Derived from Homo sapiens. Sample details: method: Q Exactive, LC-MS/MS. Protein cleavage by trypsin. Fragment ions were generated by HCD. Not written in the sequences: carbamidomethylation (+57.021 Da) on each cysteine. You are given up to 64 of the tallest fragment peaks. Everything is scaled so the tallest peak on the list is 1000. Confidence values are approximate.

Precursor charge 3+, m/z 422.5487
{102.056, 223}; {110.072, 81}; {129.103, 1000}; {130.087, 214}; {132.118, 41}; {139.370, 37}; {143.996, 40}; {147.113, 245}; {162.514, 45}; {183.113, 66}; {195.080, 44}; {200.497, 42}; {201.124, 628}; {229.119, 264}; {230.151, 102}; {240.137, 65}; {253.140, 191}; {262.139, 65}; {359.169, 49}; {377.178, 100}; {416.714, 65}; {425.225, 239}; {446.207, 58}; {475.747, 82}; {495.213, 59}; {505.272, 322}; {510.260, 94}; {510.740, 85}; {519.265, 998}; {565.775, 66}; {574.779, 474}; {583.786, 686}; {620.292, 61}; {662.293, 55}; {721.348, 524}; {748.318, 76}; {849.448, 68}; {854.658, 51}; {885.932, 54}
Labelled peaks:
  147.113 y1
  262.139 y2
  505.272 y4
  253.140 y4 2+
  721.348 y6
  849.448 y7
  425.225 y7 2+
  475.747 y8 2+
  519.265 y9 2+
  583.786 y10 2+
  229.119 b2
  129.103 y1-H2O
  130.087 y1-NH3
  416.714 y7-NH3 2+
  510.260 y9-H2O 2+
  574.779 y10-H2O 2+
  201.124 a2
  230.151 internal TK
  359.169 internal DSR
  102.056 imm(E)
Possible sequences: {"VESTKTDSRDK": "highly likely, 90%"}
Modified residues: none; Chemical formula: C50H88N16O22; Bonds covered: 8 of 10; Neutral mass: 1264.624 Da; Order not fixed by the main ion series: T6-D7, S8-R9